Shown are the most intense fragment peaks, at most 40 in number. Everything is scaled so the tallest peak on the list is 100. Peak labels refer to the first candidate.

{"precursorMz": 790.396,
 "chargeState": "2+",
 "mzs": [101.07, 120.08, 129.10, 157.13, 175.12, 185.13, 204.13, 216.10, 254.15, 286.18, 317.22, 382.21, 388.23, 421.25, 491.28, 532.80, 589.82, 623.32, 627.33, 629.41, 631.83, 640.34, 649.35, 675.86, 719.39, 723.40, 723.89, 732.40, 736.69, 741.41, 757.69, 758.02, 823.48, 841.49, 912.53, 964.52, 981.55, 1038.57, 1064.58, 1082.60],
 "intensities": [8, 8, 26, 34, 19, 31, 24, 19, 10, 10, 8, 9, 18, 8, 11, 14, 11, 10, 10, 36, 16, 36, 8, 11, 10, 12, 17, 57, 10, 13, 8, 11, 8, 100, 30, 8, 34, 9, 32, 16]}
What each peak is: a2+ 157.13; y1+ 175.12; b2+ 185.13; int TN 216.10; b3+ 286.18; b4-H2O+ 382.21; y3+ 388.23; y7++ 421.25; y9-H3PO4++ 491.28; y5+ 629.41; y12-H3PO4++ 649.35; parent-H3PO4++ 741.41; y7-H2O+ 823.48; y7+ 841.49; y8+ 912.53; y9-H3PO4+ 981.55; y10-H3PO4+ 1082.60
First choice: LATNTS[+79.9663]APDLKNVR
Chance of being right: 98%
Also possible: nothing close
Mods: phosphorylation on S6; Monoisotopic mass: 1578.7767 Da; Explained intensity: 53%; Protein's organism: Homo sapiens

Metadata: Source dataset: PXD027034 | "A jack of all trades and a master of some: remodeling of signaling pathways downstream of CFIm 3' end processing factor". In terms of species, the sample is from Homo sapiens. The sample: material: cultured cells (cell line). Instrument of acquisition: Q Exactive HF.